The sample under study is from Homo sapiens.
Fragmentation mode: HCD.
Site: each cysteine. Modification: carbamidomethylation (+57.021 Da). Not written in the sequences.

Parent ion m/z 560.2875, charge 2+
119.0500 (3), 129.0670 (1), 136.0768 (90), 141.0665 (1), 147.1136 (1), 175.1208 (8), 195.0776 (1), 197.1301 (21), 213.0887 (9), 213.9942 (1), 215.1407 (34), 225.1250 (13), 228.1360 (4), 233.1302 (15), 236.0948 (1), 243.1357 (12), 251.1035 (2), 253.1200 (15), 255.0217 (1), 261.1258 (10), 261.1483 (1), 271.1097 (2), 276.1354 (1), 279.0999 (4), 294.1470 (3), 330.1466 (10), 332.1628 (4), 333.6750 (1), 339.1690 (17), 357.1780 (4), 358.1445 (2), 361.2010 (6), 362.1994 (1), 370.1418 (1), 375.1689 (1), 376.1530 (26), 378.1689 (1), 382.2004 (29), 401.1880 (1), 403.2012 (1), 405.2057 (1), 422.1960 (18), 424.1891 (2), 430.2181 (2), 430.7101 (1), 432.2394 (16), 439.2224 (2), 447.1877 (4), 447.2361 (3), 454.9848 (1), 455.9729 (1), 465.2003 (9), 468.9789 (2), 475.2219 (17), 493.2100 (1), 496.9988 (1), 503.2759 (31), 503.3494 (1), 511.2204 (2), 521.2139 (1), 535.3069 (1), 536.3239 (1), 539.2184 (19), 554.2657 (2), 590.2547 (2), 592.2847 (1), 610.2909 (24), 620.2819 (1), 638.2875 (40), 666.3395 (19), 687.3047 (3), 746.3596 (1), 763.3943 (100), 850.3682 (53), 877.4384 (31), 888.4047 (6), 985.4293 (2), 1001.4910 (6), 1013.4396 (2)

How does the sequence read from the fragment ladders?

Neutral precursor mass: 1118.560 Da, from m/z 560.2875 at charge 2+.

y ladder from the C-terminus, baseline water + proton = 19.018:
y1 175.1208: +156.1030 = R
y2 361.2010: +186.0802 = W
y3 432.2394: +71.0384 = A
y4 503.2759: +71.0365 = A
y5 666.3395: +163.0636 = Y
y6 763.3943: +97.0548 = P
y7 877.4384: +114.0441 = N
Remainder from the last y ion to MH+: 242.13 = a gap consistent with E + L/I, or K + N

b series, N-terminal end first, starting from the mass of a proton (1.007):
b2 243.1357: +242.1284 = a gap consistent with E + L/I, or K + N
b3 357.1780: +114.0423 = N

Putting the steps together: [gap 242.1284]NPYAAWR. This is not a full sequence.

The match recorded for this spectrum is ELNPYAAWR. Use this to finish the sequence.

The gap of 242.1284 is EL, calculated 242.127.
Whole peptide: calculated 1118.551 Da, measured 1118.560.

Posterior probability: 99%
Labelled peaks:
- 763.3943: y6
- 136.0768: immonium Y
- 215.1407: a2
- 503.2759: y4
- 877.4384: y7
- 382.2004: y6++
- 666.3395: y5
- 339.1690: b3-H2O
- 432.2394: y3
- 233.1302: PY-CO internal
- 225.1250: b2-H2O
- 243.1357: b2
- 261.1258: PY internal
- 175.1208: y1
- 361.2010: y2
- 228.1360: LN internal
- 357.1780: b3
- 332.1628: PYA internal
- 439.2224: y7++
- 333.6750: y5++
- 430.7101: y7-NH3++
- 403.2012: PYAA internal
- 375.1689: NPY internal